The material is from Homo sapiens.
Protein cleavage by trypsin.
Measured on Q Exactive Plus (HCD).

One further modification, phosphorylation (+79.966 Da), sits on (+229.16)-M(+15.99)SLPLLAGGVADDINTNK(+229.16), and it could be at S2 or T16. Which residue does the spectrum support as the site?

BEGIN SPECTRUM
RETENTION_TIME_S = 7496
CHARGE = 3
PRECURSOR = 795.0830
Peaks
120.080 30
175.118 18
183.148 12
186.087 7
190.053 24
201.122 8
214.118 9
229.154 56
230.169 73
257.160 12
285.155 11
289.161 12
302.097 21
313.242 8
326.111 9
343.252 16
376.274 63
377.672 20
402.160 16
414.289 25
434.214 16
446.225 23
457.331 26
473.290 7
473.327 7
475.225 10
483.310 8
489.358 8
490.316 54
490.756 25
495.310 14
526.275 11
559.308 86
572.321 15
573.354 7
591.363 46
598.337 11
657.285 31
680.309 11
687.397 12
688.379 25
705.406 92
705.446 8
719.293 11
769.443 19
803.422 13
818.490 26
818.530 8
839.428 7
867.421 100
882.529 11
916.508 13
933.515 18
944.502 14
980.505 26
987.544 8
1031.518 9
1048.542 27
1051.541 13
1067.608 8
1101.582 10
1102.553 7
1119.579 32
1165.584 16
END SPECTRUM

The observation of y3 at 591.363, y4 at 705.406 and b5 at 867.421 is consistent with S2 and inconsistent with T16. Result: site S2, (+229.16)-M(+15.99)S(+79.97)LPLLAGGVADDINTNK(+229.16).

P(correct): 99%
Assigned peaks: 376.274 is y1, 490.316 is y2, 591.363 is y3, 705.406 is y4, 818.490 is y5, 933.515 is y6, 1048.542 is y7, 1119.579 is y8, 657.285 is b3, 867.421 is b5, 980.505 is b6, 1051.541 is b7, 1165.584 is b9, 473.290 is y2-NH3, 573.354 is y3-H2O, 687.397 is y4-H2O, 688.379 is y4-NH3, 1031.518 is y7-NH3, 1102.553 is y8-NH3, 446.225 is b2-H3PO4, 559.308 is b3-H3PO4, 769.443 is b5-H3PO4, 803.422 is b5-CH4SO, 882.529 is b6-H3PO4, 916.508 is b6-CH4SO, 987.544 is b7-CH4SO, 1067.608 is b9-H3PO4, 1101.582 is b9-CH4SO, 839.428 is a5, 186.087 is internal AGG, 214.118 is internal GGV, 285.155 is internal AGGV, 302.097 is internal ADD, 230.169 is whole tag